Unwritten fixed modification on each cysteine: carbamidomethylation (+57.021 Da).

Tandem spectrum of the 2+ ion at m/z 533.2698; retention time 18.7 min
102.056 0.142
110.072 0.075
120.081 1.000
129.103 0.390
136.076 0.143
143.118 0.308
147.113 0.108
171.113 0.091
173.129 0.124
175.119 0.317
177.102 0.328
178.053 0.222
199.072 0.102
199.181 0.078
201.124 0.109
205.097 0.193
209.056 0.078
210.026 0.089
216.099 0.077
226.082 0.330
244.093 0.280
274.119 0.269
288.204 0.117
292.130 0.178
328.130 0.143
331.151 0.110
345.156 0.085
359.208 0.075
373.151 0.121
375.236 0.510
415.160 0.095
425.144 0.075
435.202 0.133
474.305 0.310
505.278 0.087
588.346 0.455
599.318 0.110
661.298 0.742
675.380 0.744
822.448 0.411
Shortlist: {"ENFSNVSLR": 0.99}
Modifications: none
Chemical formula: C45H72N14O16
Precursor mass error: -0.0 ppm
Share of listed intensity explained: 54%
Bonds covered: 7 of 8
Observed mass: 1064.525 Da
Stretches of unproven order: E1-N2
Labelled peaks:
  102.056 a(1)
  120.081 imm F
  173.129 int(SL-CO)
  175.119 y(1)
  201.124 int(SL)
  216.099 a(2)
  226.082 b(2)-H2O
  244.093 b(2)
  288.204 y(2)
  373.151 b(3)-H2O
  375.236 y(3)
  474.305 y(4)
  588.346 y(5)
  675.380 y(6)
  822.448 y(7)

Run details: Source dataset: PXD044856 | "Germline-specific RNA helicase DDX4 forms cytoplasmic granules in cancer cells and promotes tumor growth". Biological source: Homo sapiens. The proteins were cleaved with trypsin. Fragmentation was carried out by HCD, with LTQ Orbitrap Elite as the instrument.